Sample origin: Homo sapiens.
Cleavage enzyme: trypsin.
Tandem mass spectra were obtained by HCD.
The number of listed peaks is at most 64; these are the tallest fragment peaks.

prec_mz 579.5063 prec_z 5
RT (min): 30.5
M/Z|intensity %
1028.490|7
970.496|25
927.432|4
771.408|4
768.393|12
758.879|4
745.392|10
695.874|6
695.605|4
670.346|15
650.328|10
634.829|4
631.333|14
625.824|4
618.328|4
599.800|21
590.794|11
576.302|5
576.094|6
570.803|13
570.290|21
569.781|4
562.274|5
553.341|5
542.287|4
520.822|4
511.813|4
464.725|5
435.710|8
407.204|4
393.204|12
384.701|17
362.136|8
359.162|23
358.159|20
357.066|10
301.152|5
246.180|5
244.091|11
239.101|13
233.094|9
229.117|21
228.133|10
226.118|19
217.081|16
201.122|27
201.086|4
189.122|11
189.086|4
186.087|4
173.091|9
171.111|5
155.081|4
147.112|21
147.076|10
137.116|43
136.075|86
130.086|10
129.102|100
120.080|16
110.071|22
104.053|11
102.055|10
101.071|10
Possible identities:
  LNERHYGGLTGLNKAETAAKHGEAQVK isolated at M+1 (prob. 85%)
Modified residues: none; Formula: C124H202N40O40; Share of listed intensity explained: 48%; Cleavages seen: 13 of 26; Measured neutral mass: 2892.495 Da (M+1 peak)
Fragment ions:
Q immonium: 101.07
E immonium: 102.06
H immonium: 110.07
y1-H2O: 129.10
y1-NH3: 130.09
Y immonium: 136.08
y1: 147.11
b2: 228.13
y2: 246.18
y7++: 384.70
b6++: 407.20
b7++: 435.71
b15+++: 542.29
b10-H2O++: 562.27
b11-H2O++: 590.79
b11++: 599.80
y18+++: 618.33
y12-H2O++: 625.82
y6: 631.33
y12++: 634.83
b5: 650.33
y13++: 670.35
y7: 768.39
b8: 927.43